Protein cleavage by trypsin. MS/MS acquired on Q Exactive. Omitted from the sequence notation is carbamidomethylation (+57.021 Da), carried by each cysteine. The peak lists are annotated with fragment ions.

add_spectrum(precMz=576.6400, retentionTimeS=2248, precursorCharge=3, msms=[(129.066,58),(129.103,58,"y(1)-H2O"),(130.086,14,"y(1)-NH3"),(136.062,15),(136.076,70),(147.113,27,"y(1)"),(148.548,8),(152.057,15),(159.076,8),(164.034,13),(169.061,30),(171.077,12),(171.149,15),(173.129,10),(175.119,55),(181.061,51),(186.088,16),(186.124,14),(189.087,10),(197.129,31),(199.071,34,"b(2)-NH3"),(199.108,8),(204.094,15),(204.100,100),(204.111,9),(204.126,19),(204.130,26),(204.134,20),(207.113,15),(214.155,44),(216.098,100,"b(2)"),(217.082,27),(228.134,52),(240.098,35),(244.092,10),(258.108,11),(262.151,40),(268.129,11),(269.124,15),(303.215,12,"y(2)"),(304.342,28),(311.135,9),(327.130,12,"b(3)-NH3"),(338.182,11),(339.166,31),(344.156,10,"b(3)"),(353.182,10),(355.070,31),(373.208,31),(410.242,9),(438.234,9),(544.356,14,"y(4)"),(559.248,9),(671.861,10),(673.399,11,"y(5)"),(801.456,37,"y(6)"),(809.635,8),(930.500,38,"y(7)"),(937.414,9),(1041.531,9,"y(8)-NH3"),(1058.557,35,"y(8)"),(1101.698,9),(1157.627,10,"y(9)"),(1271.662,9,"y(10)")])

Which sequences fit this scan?
SQQINVQEQEIQRK [99%]

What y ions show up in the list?
y1, y2, y4, y5, y6, y7, y8, y9 and y10.